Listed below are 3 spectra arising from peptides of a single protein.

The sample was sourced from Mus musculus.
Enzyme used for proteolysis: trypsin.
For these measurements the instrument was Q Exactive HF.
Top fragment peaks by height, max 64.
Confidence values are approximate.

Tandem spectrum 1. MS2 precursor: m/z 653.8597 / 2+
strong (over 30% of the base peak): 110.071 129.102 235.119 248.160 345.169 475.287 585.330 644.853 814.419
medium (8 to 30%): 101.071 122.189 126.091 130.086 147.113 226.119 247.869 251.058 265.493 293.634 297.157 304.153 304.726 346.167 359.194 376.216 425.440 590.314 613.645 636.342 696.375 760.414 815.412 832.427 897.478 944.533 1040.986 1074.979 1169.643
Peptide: HPQALK[+42.0106]DVQTK
Match probability: 99%
Alternative assignments: none
Peak assignments: y1 +K 147.113, y2 +T 248.160, y3 +Q 376.216, y4 +V 475.287, y5 +D 590.314, y6 +K[+42.0106] 760.414, y8 +AL 944.533, y10 +PQ 1169.643, y10 2+ 585.330, b2 +HP 235.119, b7 832.427, y1-H2O 129.102, y1-NH3 130.086, y3-NH3 359.194, b3-H2O 345.169, b7-H2O 814.419, b7-NH3 815.412, parent-H2O 2+ 644.853, int PQ 226.119, int PQA 297.157, immonium Q 101.071, immonium H 110.071, immonium K(ac)-NH3 126.091

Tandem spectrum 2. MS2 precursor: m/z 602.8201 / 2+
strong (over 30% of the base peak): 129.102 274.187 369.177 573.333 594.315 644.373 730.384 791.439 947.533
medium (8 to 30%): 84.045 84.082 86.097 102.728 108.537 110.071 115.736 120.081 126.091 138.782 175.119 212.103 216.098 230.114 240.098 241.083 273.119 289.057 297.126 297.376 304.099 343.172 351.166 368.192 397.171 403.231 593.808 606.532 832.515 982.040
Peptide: QEGVFAK[+42.0106]EVR
Match probability: 99%
Alternative assignments: none
Peak assignments: y1 +R 175.119, y2 +V 274.187, y3 +E 403.231, y4 +K[+42.0106] 573.333, y5 +A 644.373, y6 +F 791.439, y8 +GV 947.533, b2-H2O 240.098, b2-NH3 241.083, b4-NH3 397.171, a2 230.114, parent-H2O 2+ 593.808, immonium E-H2O 84.045, immonium F 120.081, immonium K(ac)-NH3 126.091, parent-H2O 2+ isotope 594.315

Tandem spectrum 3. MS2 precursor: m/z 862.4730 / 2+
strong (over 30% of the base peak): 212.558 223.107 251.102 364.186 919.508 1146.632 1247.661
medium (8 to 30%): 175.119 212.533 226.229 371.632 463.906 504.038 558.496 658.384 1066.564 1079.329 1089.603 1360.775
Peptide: SYIITGGLGGFGLELAR
Match probability: 99%
Alternative assignments: none
Peak assignments: y1 +R 175.119, y6 658.384, y9 +GGF 919.508, y11 +GL 1089.603, y12 +G 1146.632, y13 +T 1247.661, y14 +I 1360.775, b2 +SY 251.102, b3 +I 364.186, b11 1066.564, a2 223.107

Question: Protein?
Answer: Fatty acid synthase (Fasn, P19096).